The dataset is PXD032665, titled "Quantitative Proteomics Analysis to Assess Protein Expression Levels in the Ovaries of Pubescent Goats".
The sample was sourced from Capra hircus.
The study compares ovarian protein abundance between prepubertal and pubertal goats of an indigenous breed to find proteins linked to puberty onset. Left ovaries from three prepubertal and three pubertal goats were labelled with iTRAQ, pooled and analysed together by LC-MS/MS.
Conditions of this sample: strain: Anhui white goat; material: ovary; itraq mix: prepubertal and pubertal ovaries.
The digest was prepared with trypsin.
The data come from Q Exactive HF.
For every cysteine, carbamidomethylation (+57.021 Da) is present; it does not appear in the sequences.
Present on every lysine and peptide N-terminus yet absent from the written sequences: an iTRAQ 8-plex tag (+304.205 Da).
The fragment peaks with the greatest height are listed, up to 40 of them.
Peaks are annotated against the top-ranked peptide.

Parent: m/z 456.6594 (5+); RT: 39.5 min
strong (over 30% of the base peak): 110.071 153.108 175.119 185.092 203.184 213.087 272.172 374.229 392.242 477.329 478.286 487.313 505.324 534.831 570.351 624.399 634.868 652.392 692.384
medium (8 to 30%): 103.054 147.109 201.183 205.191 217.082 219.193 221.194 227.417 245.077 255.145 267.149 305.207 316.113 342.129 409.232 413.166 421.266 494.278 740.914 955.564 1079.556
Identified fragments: immonium H (110.071) | y1 (175.119) | internal PD-CO (185.092) | internal PD (213.087) | internal DE-CO (217.082) | internal DE (245.077) | y2-NH3 (255.145) | y2 (272.172) | internal DEA (316.113) | internal PDE (342.129) | b1 (392.242) | y3 (409.232) | internal PDEA (413.166) | y4++ (421.266) | a2 (477.329) | y5++ (478.286) | b2-H2O (487.313) | y10+++ (494.278) | b2 (505.324) | y6++ (534.831) | y7++ (570.351) | a3 (624.399) | y8++ (634.868) | b3 (652.392) | y9++ (692.384) | y10++ (740.914) | y5 (955.564)
Proposed sequence: SLFFPDEAINKHPR
Est. probability: 0.99
Mods: only the fixed ones
Calculated monoisotopic mass: 2278.2684 Da
Precursor mass error: -3.4 ppm
Backbone bonds with an ion: 13 of 13
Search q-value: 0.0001
Neutral mass: 2278.261 Da
Stretches of unproven order: none